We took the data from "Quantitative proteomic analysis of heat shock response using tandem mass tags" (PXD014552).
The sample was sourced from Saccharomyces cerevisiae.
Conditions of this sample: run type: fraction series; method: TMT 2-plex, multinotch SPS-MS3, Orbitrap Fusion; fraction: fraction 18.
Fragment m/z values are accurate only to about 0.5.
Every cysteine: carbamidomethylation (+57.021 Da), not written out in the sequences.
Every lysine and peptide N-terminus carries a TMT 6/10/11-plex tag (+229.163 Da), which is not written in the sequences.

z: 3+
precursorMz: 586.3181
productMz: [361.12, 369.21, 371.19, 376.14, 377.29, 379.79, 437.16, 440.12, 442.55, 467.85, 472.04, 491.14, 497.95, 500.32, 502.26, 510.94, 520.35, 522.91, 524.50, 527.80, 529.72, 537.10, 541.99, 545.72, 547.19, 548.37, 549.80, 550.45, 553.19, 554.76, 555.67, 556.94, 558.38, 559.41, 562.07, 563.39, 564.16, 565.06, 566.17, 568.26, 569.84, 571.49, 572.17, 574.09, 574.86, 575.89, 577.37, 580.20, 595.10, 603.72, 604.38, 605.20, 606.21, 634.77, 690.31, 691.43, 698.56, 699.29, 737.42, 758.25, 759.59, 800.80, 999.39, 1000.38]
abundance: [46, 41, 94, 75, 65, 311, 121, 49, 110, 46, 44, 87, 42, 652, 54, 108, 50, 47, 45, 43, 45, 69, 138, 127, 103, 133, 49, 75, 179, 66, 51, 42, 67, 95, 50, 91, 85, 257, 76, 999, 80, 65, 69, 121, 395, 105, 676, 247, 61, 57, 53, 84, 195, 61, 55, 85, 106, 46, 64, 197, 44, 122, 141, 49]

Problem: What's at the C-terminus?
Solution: It is lysine (K).

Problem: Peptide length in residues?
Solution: Number of residues: 12.

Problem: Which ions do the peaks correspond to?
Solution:
376.14 y1+ +K
547.19 y3+ +GN
758.25 y5+ +PN
379.79 y5++
437.16 y6++ +D
510.94 y7++ +M(+15.99)
737.42 b5+
442.55 b6++ +M(+15.99)
999.39 b7+ +D
500.32 b7++
691.43 b11++
491.14 b7-H2O++
606.21 b4-H2O+ or b9++
580.20 prec-H2O+++
1000.38 b7+ iso1

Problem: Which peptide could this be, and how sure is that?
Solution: HASVIM(+15.99)DPNGNK
Est. probability: 98%

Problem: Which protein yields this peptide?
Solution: Resistance to glucose repression protein 1 (REG1, Q00816), residues 309 to 320.